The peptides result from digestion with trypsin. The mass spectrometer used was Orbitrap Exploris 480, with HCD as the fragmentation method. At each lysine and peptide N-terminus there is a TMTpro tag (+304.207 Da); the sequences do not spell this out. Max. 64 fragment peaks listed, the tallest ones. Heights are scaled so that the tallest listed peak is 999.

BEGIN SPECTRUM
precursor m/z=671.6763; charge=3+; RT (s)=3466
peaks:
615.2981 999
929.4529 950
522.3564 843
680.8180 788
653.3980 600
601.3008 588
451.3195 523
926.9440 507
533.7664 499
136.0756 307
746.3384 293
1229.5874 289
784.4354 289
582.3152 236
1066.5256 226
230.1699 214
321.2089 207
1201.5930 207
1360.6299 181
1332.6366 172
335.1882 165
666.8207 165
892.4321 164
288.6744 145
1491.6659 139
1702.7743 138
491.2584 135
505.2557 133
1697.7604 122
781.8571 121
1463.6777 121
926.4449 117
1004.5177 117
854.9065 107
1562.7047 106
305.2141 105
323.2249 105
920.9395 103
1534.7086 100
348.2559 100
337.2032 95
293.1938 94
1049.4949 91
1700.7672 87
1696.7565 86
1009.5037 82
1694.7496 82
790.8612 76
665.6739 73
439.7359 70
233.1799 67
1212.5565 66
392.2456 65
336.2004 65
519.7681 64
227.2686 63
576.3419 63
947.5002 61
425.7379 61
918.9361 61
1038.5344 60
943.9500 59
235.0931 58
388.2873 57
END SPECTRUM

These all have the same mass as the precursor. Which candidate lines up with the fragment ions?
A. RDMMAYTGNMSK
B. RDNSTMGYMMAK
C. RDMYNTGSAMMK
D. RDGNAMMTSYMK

Chosen: B (RDNSTMGYMMAK). Matched b and y ions by option: 5 for A, 21 for B, 8 for C and 5 for D.

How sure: high
Peak labels:
y1	451.3195
y2	522.3564
y3	653.3980
y4	784.4354
y5	947.5002
y6	1004.5177
b2	576.3419
b2^2+	288.6744
b5^2+	439.7359
b6	1009.5037
b6^2+	505.2557
b7	1066.5256
b7^2+	533.7664
b8	1229.5874
b8^2+	615.2981
b9	1360.6299
b9^2+	680.8180
b10	1491.6659
b10^2+	746.3384
b11	1562.7047
b11^2+	781.8571
y11-H2O	1534.7086
b7-NH3	1049.4949
b8-NH3	1212.5565
a7	1038.5344
a8	1201.5930
a9	1332.6366
a10	1463.6777
prec-H2O^3+	665.6739
imm. Y	136.0756
tag ion	305.2141